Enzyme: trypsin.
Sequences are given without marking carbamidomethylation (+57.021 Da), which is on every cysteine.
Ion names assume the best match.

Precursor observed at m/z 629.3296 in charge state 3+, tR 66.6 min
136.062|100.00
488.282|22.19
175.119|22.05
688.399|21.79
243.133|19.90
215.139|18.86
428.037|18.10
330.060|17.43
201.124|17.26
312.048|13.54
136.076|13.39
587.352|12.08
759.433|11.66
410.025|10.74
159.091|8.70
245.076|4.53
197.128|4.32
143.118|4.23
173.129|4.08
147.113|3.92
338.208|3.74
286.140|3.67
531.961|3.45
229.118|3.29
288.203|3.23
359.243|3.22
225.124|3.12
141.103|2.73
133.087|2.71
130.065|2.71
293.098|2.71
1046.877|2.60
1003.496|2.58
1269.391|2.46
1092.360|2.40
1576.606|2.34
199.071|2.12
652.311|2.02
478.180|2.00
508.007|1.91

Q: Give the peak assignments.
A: 175.12 y1, 288.20 y2, 359.24 y3, 488.28 y4, 587.35 y5, 688.40 y6, 759.43 y7, 1003.50 y9, 243.13 b2, 225.12 b2-H2O, 338.21 b3-H2O, 215.14 a2, 286.14 internal IDG

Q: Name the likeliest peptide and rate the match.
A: ELLEIDGLDEATVEALR, 99%

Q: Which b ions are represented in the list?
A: b2.